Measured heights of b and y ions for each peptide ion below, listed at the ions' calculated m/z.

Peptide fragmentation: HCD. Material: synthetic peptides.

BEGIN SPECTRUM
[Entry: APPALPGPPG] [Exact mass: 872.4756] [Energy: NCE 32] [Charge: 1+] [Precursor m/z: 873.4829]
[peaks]
    169.097 ... 140 <b2>
    173.092 ... 70 <y2>
    266.150 ... 180 <b3>
    270.145 ... 1000 <y3>
    327.166 ... 170 <y4>
    337.187 ... 340 <b4>
    424.219 ... 950 <y5>
    450.271 ... 430 <b5>
    537.303 ... 100 <y6>
    547.324 ... 40 <b6>
    604.345 ... 70 <b7>
    701.398 ... 20 <b8>
    705.393 ... 20 <y8>
    802.446 ... 100 <y9>
END SPECTRUM

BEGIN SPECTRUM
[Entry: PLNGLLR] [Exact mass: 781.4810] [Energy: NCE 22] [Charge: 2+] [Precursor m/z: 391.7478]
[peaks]
    175.119 ... 50 <y1>
    211.144 ... 290 <b2>
    288.203 ... 30 <y2>
    325.187 ... 80 <b3>
    382.208 ... 20 <b4>
    458.309 ... 150 <y4>
    572.352 ... 1000 <y5>
    685.436 ... 380 <y6>
END SPECTRUM

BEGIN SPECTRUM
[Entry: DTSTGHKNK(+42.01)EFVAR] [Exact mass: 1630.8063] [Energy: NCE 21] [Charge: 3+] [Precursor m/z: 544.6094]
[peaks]
    175.119 ... 30 <y1>
    217.082 ... 260 <b2>
    246.156 ... 30 <y2>
    345.224 ... 50 <y3>
    396.224 ... 40 <y6^2+>
    421.194 ... 40 <b8^2+>
    453.246 ... 60 <y7^2+>
    492.293 ... 210 <y4>
    517.293 ... 210 <y8^2+>
    570.768 ... 230 <b10^2+>
    585.823 ... 170 <y9^2+>
    599.242 ... 40 <b6>
    614.333 ... 420 <y10^2+>
    621.336 ... 120 <y5>
    644.302 ... 50 <b11^2+>
    664.857 ... 370 <y11^2+>
    693.836 ... 40 <b12^2+>
    708.373 ... 1000 <y12^2+>
    727.337 ... 50 <b7>
    729.355 ... 40 <b13^2+>
    791.441 ... 50 <y6>
    905.484 ... 20 <y7>
END SPECTRUM

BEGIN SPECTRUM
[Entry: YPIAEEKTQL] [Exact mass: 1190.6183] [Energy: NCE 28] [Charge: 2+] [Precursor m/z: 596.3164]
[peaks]
    132.102 ... 80 <y1>
    260.160 ... 50 <y2>
    261.123 ... 430 <b2>
    361.208 ... 50 <y3>
    374.207 ... 160 <b3>
    445.245 ... 100 <b4>
    466.258 ... 30 <y8^2+>
    489.303 ... 100 <y4>
    514.785 ... 1000 <y9^2+>
    530.769 ... 90 <b9^2+>
    574.287 ... 70 <b5>
    618.346 ... 170 <y5>
    703.330 ... 80 <b6>
    747.388 ... 240 <y6>
    818.425 ... 900 <y7>
    831.425 ... 80 <b7>
    931.509 ... 460 <y8>
    1028.562 ... 120 <y9>
END SPECTRUM

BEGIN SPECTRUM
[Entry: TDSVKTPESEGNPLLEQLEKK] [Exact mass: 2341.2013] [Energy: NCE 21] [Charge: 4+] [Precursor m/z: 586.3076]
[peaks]
    217.082 ... 270 <b2>
    275.208 ... 20 <y2>
    304.114 ... 20 <b3>
    429.714 ... 30 <b8^2+>
    495.603 ... 30 <y13^3+>
    549.332 ... 20 <y9^2+>
    570.968 ... 50 <y15^3+>
    623.283 ... 20 <b12^2+>
    632.325 ... 10 <b6>
    634.864 ... 70 <y11^2+>
    647.349 ... 90 <y17^3+>
    680.372 ... 70 <y18^3+>
    699.385 ... 40 <y12^2+>
    709.383 ... 1000 <y19^3+>
    742.901 ... 170 <y13^2+>
    747.725 ... 170 <y20^3+>
    807.423 ... 10 <y14^2+>
    855.949 ... 50 <y15^2+>
    858.420 ... 20 <b8>
    906.473 ... 20 <y16^2+>
END SPECTRUM

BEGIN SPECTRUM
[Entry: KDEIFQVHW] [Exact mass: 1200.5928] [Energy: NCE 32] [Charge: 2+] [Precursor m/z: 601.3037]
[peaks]
    205.097 ... 110 <y1>
    244.129 ... 160 <b2>
    342.156 ... 1000 <y2>
    373.172 ... 100 <b3>
    381.195 ... 10 <b6^2+>
    441.224 ... 210 <y3>
    486.256 ... 110 <b4>
    499.259 ... 160 <b8^2+>
    569.283 ... 110 <y4>
    633.324 ... 120 <b5>
    716.352 ... 360 <y5>
    761.383 ... 160 <b6>
    829.436 ... 150 <y6>
    860.451 ... 470 <b7>
    958.478 ... 170 <y7>
    997.510 ... 100 <b8>
    1073.505 ... 360 <y8>
END SPECTRUM

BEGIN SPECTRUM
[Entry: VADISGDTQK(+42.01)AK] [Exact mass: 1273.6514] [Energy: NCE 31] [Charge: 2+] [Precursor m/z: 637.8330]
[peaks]
    147.113 ... 20 <y1>
    171.113 ... 180 <b2>
    218.150 ... 40 <y2>
    286.140 ... 660 <b3>
    388.255 ... 90 <y3>
    399.224 ... 30 <b4>
    438.725 ... 20 <y8^2+>
    486.256 ... 30 <b5>
    495.267 ... 20 <y9^2+>
    516.314 ... 40 <y4>
    617.362 ... 150 <y5>
    732.389 ... 70 <y6>
    789.410 ... 360 <y7>
    876.442 ... 1000 <y8>
    887.411 ... 20 <b9>
    989.526 ... 160 <y9>
    1104.553 ... 260 <y10>
    1175.590 ... 80 <y11>
END SPECTRUM

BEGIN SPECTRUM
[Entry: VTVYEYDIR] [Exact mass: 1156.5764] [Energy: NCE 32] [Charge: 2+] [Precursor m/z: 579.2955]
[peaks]
    175.119 ... 110 <y1>
    201.123 ... 440 <b2>
    288.203 ... 930 <y2>
    300.192 ... 30 <b3>
    403.230 ... 50 <y3>
    429.703 ... 30 <y6^2+>
    566.293 ... 260 <y4>
    695.336 ... 420 <y5>
    858.399 ... 1000 <y6>
    957.468 ... 600 <y7>
    1058.515 ... 190 <y8>
END SPECTRUM

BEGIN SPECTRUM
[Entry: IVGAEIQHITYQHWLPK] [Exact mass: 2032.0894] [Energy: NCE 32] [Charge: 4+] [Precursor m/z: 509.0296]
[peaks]
    147.113 ... 160 <y1>
    213.160 ... 290 <b2>
    244.166 ... 1000 <y2>
    270.181 ... 20 <b3>
    340.698 ... 70 <y5^2+>
    357.250 ... 190 <y3>
    470.261 ... 20 <b5>
    486.259 ... 30 <y7^2+>
    521.953 ... 50 <y12^3+>
    536.782 ... 70 <y8^2+>
    543.329 ... 130 <y4>
    559.623 ... 60 <b14^3+>
    564.967 ... 70 <y13^3+>
    588.646 ... 100 <y14^3+>
    593.324 ... 80 <y9^2+>
    607.653 ... 220 <y15^3+>
    640.676 ... 20 <y16^3+>
    661.854 ... 270 <y10^2+>
    680.388 ... 150 <y5>
    725.883 ... 120 <y11^2+>
    782.425 ... 170 <y12^2+>
    808.446 ... 60 <y6>
    838.931 ... 90 <b14^2+>
    846.946 ... 200 <y13^2+>
    848.462 ... 60 <b8>
    882.465 ... 60 <y14^2+>
    910.976 ... 170 <y15^2+>
    971.510 ... 70 <y7>
    1072.557 ... 200 <y8>
    1185.641 ... 80 <y9>
    1322.700 ... 60 <y10>
    1450.759 ... 30 <y11>
END SPECTRUM

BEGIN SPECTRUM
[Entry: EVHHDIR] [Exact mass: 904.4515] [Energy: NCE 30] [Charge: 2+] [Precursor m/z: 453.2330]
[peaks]
    175.119 ... 170 <y1>
    270.648 ... 140 <y4^2+>
    288.203 ... 1000 <y2>
    339.178 ... 510 <y5^2+>
    366.177 ... 160 <b3>
    388.712 ... 70 <y6^2+>
    403.230 ... 110 <y3>
    540.289 ... 470 <y4>
    618.263 ... 110 <b5>
    677.348 ... 150 <y5>
END SPECTRUM

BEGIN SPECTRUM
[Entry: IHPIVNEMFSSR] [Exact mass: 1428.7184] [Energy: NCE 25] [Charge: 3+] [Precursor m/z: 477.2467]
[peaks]
    175.119 ... 50 <y1>
    248.629 ... 80 <y4^2+>
    251.150 ... 190 <b2>
    262.151 ... 40 <y2>
    314.150 ... 50 <y5^2+>
    337.703 ... 40 <b6^2+>
    349.183 ... 420 <y3>
    402.224 ... 120 <b7^2+>
    461.287 ... 120 <b4>
    496.251 ... 1000 <y4>
    560.355 ... 120 <b5>
    590.295 ... 40 <y10^2+>
    627.292 ... 290 <y5>
    674.398 ... 150 <b6>
    756.334 ... 50 <y6>
    803.441 ... 410 <b7>
    870.377 ... 30 <y7>
    934.482 ... 80 <b8>
END SPECTRUM

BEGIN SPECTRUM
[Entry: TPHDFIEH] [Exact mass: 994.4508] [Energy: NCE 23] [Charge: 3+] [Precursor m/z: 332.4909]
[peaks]
    156.077 ... 380 <y1>
    226.100 ... 60 <b4^2+>
    285.119 ... 140 <y2>
    336.167 ... 30 <b3>
    398.203 ... 130 <y3>
    399.182 ... 390 <y6^2+>
    447.709 ... 1000 <y7^2+>
    451.194 ... 70 <b4>
    545.272 ... 60 <y4>
    598.262 ... 40 <b5>
    660.299 ... 210 <y5>
    797.358 ... 100 <y6>
END SPECTRUM

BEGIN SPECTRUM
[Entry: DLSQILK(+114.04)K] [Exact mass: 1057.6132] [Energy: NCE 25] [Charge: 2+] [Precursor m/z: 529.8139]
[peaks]
    147.113 ... 250 <y1>
    229.118 ... 670 <b2>
    316.150 ... 210 <b3>
    372.242 ... 60 <y5^2+>
    389.251 ... 350 <y2>
    415.758 ... 830 <y6^2+>
    444.209 ... 220 <b4>
    472.300 ... 110 <y7^2+>
    502.335 ... 790 <y3>
    557.293 ... 240 <b5>
    615.419 ... 670 <y4>
    670.377 ... 80 <b6>
    743.477 ... 330 <y5>
    830.509 ... 1000 <y6>
    912.515 ... 110 <b7>
END SPECTRUM